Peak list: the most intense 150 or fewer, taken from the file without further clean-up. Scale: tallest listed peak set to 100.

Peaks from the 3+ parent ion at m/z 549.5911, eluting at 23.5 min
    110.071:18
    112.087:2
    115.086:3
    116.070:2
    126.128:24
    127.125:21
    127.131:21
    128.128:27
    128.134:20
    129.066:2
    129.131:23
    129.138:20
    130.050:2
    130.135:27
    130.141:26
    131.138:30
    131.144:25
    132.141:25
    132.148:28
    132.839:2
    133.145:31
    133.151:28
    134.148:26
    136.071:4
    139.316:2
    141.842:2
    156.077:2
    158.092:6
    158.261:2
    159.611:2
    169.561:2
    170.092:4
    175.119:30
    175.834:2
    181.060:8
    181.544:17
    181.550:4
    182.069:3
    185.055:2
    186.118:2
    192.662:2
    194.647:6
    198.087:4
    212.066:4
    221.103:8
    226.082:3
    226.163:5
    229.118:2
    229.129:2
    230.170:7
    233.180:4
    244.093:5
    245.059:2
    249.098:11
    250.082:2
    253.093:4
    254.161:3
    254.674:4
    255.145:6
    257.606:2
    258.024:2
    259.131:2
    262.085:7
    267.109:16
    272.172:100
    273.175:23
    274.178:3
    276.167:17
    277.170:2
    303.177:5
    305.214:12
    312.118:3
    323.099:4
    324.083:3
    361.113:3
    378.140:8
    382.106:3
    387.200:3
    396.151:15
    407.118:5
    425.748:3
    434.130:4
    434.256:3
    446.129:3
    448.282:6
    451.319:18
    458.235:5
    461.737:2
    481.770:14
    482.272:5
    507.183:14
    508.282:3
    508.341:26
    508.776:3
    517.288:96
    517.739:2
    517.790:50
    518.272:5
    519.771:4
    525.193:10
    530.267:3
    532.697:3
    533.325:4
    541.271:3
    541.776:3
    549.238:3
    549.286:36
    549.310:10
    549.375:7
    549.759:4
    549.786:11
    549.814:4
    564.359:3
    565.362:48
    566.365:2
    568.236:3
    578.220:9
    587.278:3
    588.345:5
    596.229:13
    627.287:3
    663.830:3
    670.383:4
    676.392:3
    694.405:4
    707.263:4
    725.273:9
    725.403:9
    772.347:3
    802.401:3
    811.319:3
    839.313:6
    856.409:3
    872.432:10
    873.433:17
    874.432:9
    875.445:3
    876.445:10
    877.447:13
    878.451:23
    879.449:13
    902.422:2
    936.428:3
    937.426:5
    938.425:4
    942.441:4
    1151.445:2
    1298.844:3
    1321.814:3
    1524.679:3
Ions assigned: 565.362 is y3; 133.145 is tag reporter; 131.138 is tag reporter; 133.151 is tag reporter; 132.148 is tag reporter; 130.135 is tag reporter; 128.128 is tag reporter; 130.141 is tag reporter; 134.148 is tag reporter; 508.341 is y2; 131.144 is tag reporter; 132.141 is tag reporter; 126.128 is tag reporter; 129.131 is tag reporter; 127.131 is tag reporter; 127.125 is tag reporter; 128.134 is tag reporter; 129.138 is tag reporter; 451.319 is y1; 110.071 is H immonium; 267.109 is b2; 396.151 is b3; 507.183 is b4-H2O; 596.229 is b5; 305.214 is tag ion; 249.098 is b2-H2O; 525.193 is b4; 578.220 is b5-H2O; 725.273 is b6; 378.140 is b3-H2O; 839.313 is b7; 226.163 is y1²⁺; 244.093 is EGG internal; 707.263 is b6-H2O; 254.674 is y2²⁺; 694.405 is y4; 568.236 is a5; 226.082 is EGG-H2O internal; 676.392 is y4-H2O; 532.697 is b9-H2O²⁺; 811.319 is a7; 566.365 is y3 13C
Peptide call: EHEEAENNEGGK(tmtpro)
Probability correct: 0.99
Alternatives: none in contention
Modifications: a TMTpro tag on K12 | Error: +0.6 ppm | Share of listed intensity explained: 46% | Protein match: Solute carrier family 12 member 5 (Slc12a5, Q91V14) | Residues: 100-111

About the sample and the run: Sample source (organism): Mus musculus. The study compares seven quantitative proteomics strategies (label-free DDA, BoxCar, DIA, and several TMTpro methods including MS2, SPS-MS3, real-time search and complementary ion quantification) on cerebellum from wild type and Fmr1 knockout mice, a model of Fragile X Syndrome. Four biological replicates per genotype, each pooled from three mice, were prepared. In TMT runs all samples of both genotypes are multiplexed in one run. Sample details: material: cerebellum; tmt mix: wild type and Fmr1 knockout. Digest: trypsin. Fragmentation was carried out by HCD, with Orbitrap Eclipse as the instrument.